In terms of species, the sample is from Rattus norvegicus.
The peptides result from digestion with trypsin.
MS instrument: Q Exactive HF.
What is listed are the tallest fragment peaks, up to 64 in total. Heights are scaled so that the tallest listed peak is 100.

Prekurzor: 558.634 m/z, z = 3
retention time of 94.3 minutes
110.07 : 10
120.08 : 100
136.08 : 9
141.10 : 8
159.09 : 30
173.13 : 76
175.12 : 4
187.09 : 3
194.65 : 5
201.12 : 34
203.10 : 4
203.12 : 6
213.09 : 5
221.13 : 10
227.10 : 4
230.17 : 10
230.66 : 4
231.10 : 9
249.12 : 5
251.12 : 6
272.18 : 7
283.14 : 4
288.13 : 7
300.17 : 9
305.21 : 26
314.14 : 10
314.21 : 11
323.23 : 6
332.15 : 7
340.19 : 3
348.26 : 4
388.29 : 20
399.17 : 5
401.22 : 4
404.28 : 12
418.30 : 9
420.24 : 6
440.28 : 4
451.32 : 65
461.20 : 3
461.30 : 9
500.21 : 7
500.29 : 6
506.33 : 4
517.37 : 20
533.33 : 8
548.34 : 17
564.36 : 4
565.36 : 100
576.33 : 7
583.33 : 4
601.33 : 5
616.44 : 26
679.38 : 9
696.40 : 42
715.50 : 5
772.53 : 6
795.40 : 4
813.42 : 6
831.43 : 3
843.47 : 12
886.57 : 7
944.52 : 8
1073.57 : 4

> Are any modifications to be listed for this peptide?
Yes, the peptide bears a TMTpro tag on K11.

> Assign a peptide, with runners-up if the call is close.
{"SLLWTETFMNK(tmtpro)": 0.99}

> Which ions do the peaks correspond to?
m/z 120.08: immonium F
m/z 159.09: immonium W
m/z 173.13: a2
m/z 201.12: b2
m/z 203.10: internal TE-CO
m/z 213.09: internal TE-H2O
m/z 221.13: internal TF-CO
m/z 231.10: internal TE
m/z 249.12: internal TF
m/z 272.18: internal LW-CO
m/z 288.13: internal WT
m/z 300.17: internal LW
m/z 305.21: intact tag
m/z 314.14: internal TET-H2O
m/z 314.21: b3
m/z 332.15: internal TET
m/z 340.19: y3-NH3++
m/z 401.22: internal LWT
m/z 451.32: y1
m/z 500.29: b4
m/z 548.34: y2-NH3
m/z 565.36: y2
m/z 583.33: b5-H2O
m/z 601.33: b5
m/z 679.38: y3-NH3
m/z 696.40: y3
m/z 813.42: b7-H2O
m/z 831.43: b7
m/z 843.47: y4
m/z 944.52: y5
m/z 1073.57: y6

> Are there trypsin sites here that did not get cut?
Zero.

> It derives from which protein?
Integrin subunit alpha V (Itgav, F1LZX9), residues 926 to 936.